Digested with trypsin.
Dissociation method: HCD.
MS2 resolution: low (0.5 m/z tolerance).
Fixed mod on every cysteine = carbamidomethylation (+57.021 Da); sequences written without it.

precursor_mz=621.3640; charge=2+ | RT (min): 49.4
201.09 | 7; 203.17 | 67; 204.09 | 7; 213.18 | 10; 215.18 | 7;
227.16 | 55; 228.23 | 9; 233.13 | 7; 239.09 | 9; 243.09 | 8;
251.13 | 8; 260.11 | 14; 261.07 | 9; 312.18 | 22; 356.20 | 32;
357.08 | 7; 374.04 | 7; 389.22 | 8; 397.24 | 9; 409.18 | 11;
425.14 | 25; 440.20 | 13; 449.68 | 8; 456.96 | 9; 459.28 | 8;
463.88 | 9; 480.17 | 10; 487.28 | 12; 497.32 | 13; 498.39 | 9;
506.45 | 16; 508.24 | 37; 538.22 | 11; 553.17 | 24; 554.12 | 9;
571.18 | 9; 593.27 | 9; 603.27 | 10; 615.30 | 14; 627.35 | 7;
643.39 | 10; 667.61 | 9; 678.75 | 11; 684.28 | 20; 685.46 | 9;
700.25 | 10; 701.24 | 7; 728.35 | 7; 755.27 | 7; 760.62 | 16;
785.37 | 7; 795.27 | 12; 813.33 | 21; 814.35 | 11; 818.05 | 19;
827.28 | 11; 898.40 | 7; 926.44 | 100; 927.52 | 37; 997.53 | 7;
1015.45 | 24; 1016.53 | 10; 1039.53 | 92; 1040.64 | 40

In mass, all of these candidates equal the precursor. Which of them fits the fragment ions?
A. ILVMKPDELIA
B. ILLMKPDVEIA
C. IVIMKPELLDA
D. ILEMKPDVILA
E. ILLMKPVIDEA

Option D. Matches among the b and y ions: 9 for A, 6 for B, 3 for C, 13 for D and 5 for E.

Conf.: very strong, 99%
What each peak is:
ion	m/z
y2	203.17
b2	227.16
b3	356.20
b3 isotope	357.08
y4-H2O	397.24
a4	459.28
b8 2+	463.88
b4	487.28
y9 2+	508.24
b5	615.30
y6	627.35
b7	827.28
a8	898.40
b8	926.44
b8 isotope	927.52
y9-H2O	997.53
y9	1015.45
y9 isotope	1016.53
b9	1039.53
b9 isotope	1040.64